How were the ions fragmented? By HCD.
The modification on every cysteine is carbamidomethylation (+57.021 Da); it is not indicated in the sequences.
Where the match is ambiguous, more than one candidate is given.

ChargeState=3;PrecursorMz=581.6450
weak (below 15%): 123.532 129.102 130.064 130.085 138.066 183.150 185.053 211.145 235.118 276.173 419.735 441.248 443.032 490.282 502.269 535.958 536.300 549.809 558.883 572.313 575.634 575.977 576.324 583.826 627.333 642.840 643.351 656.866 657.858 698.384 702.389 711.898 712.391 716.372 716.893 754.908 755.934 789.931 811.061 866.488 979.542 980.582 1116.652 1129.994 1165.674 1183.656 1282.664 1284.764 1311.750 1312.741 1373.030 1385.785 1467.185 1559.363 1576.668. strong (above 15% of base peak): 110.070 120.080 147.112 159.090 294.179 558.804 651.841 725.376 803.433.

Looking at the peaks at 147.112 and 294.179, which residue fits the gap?
gap=147.067; residue=phenylalanine (F); residue mass=147.068

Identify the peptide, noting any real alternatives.
HPLQNRWALWFFK
Estimated confidence: 99%

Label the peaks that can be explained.
110.07 = immonium H | 120.08 = immonium F | 129.10 = y1-H2O | 130.09 = y1-NH3 | 147.11 = y1 | 159.09 = immonium W | 235.12 = b2 | 294.18 = y2 | 441.25 = y3 | 535.96 = y12^3+ | 558.80 = b9^2+ | 642.84 = b10-H2O^2+ | 651.84 = b10^2+ | 716.37 = b11-H2O^2+ | 725.38 = b11^2+ | 754.91 = y11^2+ | 803.43 = y12^2+